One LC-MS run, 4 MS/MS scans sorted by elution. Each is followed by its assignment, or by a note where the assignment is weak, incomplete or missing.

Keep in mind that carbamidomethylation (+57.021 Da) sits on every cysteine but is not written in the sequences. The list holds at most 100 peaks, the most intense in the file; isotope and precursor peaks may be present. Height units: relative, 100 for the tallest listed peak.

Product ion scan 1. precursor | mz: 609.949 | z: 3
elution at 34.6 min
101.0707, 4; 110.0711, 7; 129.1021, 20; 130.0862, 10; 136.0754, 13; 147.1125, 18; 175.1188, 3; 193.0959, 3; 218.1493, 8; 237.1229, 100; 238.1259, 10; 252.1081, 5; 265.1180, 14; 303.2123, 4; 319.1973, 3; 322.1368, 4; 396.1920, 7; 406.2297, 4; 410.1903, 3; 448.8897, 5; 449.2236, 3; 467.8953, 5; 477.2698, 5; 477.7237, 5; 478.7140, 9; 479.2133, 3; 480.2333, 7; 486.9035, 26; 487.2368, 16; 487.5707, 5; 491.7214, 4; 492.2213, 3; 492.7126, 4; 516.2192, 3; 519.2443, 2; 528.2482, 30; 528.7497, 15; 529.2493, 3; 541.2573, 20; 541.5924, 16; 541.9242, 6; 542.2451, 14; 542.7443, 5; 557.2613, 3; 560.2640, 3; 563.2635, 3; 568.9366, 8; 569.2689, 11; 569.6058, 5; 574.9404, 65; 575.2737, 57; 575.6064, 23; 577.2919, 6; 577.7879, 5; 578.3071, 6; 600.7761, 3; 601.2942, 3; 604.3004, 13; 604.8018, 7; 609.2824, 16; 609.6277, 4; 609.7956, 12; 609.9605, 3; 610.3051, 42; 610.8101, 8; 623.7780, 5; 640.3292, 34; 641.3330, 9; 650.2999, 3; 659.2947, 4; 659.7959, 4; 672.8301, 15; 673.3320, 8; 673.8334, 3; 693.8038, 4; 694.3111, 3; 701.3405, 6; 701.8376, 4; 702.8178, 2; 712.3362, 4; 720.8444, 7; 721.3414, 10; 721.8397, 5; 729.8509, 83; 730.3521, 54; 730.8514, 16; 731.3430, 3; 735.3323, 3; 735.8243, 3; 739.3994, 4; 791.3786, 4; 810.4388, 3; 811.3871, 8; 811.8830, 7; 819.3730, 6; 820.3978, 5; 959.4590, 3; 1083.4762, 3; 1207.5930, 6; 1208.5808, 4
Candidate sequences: unknown

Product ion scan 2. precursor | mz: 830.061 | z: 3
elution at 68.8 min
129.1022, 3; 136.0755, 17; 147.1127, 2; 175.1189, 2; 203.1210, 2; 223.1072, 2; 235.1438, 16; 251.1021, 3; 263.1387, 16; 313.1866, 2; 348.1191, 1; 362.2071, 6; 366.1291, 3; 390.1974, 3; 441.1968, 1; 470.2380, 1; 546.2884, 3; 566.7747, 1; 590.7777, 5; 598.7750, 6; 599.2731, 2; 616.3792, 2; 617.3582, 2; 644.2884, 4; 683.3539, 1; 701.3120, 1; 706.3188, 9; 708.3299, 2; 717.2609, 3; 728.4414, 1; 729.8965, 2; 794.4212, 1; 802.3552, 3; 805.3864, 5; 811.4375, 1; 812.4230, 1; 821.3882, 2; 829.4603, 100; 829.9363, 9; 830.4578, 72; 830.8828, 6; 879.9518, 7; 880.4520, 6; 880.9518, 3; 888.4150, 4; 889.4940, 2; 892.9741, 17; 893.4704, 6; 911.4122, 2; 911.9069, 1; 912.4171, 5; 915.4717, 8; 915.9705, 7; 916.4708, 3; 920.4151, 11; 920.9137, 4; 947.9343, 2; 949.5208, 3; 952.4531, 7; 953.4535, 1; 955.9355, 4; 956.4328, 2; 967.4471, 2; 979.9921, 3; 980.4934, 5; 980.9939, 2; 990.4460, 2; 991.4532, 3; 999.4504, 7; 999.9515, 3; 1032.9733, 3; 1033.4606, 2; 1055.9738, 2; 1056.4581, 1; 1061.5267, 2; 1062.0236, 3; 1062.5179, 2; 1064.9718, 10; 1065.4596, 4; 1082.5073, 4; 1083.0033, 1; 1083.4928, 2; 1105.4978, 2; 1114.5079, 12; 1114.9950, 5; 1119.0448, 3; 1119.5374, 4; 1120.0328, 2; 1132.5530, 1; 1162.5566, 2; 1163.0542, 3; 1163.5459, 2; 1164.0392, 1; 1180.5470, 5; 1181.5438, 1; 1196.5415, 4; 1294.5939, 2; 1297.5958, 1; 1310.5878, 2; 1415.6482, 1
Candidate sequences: no reliable match
Seems to contain ions of: YVVMSAPSKDDTPM[Oxidation]FVCGVNEK [z=3] - y1 147.11, b2 263.14, b3 362.21, y3 390.20, y5 546.29, y6 706.32, y7 805.39, y8 952.45, y10 1196.54, b12 1294.59, y11 1297.60

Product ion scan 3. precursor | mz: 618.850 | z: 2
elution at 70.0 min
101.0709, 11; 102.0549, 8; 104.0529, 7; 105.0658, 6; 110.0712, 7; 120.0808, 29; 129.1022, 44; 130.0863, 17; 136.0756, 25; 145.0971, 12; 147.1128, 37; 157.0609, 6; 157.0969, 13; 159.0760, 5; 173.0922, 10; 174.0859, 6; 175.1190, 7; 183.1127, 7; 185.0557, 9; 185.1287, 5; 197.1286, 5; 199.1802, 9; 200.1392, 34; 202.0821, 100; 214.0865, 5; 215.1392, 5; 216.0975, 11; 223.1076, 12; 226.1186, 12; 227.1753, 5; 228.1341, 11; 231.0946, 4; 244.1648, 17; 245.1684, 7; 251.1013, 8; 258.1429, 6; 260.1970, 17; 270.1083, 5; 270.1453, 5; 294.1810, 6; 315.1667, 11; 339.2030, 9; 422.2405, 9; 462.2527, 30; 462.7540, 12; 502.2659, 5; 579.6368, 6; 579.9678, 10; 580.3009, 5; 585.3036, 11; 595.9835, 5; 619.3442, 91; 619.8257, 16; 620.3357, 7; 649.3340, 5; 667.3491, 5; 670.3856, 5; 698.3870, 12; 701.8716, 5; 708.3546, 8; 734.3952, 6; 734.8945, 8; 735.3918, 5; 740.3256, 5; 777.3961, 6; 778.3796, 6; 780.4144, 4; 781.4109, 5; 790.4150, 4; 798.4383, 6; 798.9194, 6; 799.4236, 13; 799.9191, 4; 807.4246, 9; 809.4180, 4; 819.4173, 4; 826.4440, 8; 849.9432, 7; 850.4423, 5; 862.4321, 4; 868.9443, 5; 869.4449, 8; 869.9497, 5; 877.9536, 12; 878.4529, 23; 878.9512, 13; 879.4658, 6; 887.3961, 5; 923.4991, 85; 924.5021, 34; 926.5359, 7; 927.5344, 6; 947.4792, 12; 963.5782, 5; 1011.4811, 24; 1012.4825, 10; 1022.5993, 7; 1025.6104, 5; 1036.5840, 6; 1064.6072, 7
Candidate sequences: not identified

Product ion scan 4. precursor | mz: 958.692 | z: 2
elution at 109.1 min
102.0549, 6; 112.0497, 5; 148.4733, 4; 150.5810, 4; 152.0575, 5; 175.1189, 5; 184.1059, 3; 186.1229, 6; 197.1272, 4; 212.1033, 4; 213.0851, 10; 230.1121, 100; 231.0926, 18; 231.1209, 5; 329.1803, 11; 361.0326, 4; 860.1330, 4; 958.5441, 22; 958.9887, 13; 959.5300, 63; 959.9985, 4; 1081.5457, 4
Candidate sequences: none found

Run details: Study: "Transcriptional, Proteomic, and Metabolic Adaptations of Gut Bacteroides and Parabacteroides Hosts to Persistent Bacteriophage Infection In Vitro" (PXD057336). The protease here was trypsin. The measurements used Orbitrap Exploris 480 as the mass spectrometer and HCD for fragmentation.